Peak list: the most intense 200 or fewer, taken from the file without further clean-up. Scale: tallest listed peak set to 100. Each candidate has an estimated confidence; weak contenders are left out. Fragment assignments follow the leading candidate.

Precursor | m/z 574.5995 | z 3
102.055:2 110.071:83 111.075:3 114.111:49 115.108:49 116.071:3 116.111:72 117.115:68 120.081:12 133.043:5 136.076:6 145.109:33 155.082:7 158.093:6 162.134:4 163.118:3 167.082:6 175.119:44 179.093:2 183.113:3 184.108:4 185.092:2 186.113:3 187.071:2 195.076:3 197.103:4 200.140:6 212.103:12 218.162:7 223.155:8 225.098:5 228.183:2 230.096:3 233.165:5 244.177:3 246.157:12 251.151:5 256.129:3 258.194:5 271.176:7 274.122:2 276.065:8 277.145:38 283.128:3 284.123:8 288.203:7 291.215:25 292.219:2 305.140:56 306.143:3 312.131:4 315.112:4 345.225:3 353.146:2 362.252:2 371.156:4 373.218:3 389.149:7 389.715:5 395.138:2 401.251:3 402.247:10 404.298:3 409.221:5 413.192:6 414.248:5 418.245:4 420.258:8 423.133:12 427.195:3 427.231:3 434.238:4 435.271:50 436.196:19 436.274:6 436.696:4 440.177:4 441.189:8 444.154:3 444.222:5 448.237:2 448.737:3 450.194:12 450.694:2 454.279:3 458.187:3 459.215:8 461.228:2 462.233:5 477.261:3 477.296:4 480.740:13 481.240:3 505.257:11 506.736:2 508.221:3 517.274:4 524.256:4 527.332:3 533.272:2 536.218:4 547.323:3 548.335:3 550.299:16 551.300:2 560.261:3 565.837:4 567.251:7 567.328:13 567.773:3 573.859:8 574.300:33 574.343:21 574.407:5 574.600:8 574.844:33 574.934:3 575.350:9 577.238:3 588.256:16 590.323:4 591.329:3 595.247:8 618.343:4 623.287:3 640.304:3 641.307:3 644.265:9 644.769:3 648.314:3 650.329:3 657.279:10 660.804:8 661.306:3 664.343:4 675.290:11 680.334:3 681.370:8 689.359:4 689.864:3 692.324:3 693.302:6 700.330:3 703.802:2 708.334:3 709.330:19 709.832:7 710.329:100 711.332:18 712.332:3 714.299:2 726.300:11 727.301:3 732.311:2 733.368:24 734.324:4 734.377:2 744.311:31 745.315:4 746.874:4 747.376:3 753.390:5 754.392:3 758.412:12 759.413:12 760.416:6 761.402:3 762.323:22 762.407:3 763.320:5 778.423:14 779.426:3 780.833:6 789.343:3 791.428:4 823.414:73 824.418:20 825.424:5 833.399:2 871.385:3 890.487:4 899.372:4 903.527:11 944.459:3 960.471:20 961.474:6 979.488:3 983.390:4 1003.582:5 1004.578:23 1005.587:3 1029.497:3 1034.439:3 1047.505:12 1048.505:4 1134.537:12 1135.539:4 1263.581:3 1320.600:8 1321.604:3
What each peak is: 175.119 -> y1; 288.203 -> y2; 435.271 -> y3; 550.299 -> y4; 710.329 -> y5; 823.414 -> y6; 960.471 -> y7; 480.740 -> y7²⁺; 1047.505 -> y8; 524.256 -> y8²⁺; 1134.537 -> y9; 567.773 -> y9²⁺; 1263.581 -> y10; 1320.600 -> y11; 660.804 -> y11²⁺; 709.330 -> y12²⁺; 305.140 -> b1; 459.215 -> b3; 588.256 -> b4; 675.290 -> b5; 762.323 -> b6; 899.372 -> b7; 450.194 -> b7²⁺; 506.736 -> b8²⁺; 644.265 -> b10²⁺; 158.093 -> y1-NH3; 271.176 -> y2-NH3; 418.245 -> y3-NH3; 533.272 -> y4-NH3; 692.324 -> y5-H2O; 693.302 -> y5-NH3; 1029.497 -> y8-H2O; 623.287 -> y10-H2O²⁺; 700.330 -> y12-H2O²⁺; 657.279 -> b5-H2O; 744.311 -> b6-H2O; 441.189 -> b7-H2O²⁺; 277.145 -> a1; 560.261 -> a4; 734.324 -> a6; 871.385 -> a7; 574.600 -> prec³⁺; 155.082 -> internal PG; 187.071 -> internal GE; 197.103 -> internal SH-CO; 223.155 -> internal HI-CO; 225.098 -> internal SH; 251.151 -> internal HI; 274.122 -> internal IC[+57.0215]; 276.065 -> internal C[+57.0215]D; 284.123 -> internal PGE; 312.131 -> internal SSH; 371.156 -> internal PGES; 389.149 -> internal IC[+57.0215]D; 423.133 -> internal C[+57.0215]DF; 458.187 -> internal PGESS; 536.218 -> internal IC[+57.0215]DF; 595.247 -> internal PGESSH; 102.055 -> imm E; 110.071 -> imm H; 120.081 -> imm F; 133.043 -> imm C(cam); 145.109 -> tag ion; 114.111 -> tag reporter; 115.108 -> tag reporter; 116.111 -> tag reporter; 117.115 -> tag reporter; 111.075 -> imm H+i; 306.143 -> b1+i; 436.274 -> y3+i; 450.694 -> b7²⁺+i; 481.240 -> y7²⁺+i; 551.300 -> y4+i; 574.934 -> prec³⁺+i; 644.769 -> b10²⁺+i; 661.306 -> y11²⁺+i; 709.832 -> y12²⁺+i; 711.332 -> y5+i; 712.332 -> y5+2i; 745.315 -> b6-H2O+i; 763.320 -> b6+i; 824.418 -> y6+i; 825.424 -> y6+2i; 961.474 -> y7+i; 1048.505 -> y8+i; 1135.539 -> y9+i; 1321.604 -> y11+i
Best hit: [+144.1021]-C[+57.0215]PGESSHIC[+57.0215]DFIR (99%)
Modifications: an iTRAQ 4-plex tag on the N-terminus, carbamidomethylation on C1 and carbamidomethylation on C9 | Elemental formula: C69[13C]3H112N21[15N]O23S2 | Precursor mass error: -1.0 ppm | Cleavages seen: 12 of 12 | Neutral mass: 1720.777 Da | Residues the ladder does not order: none

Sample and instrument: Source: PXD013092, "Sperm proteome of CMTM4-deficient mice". The sample was sourced from Mus musculus. Conditions of this sample: material: sperm; itraq mix: Cmtm4 knockout and wild type. Digestion protease: trypsin. The instrument was Q Exactive.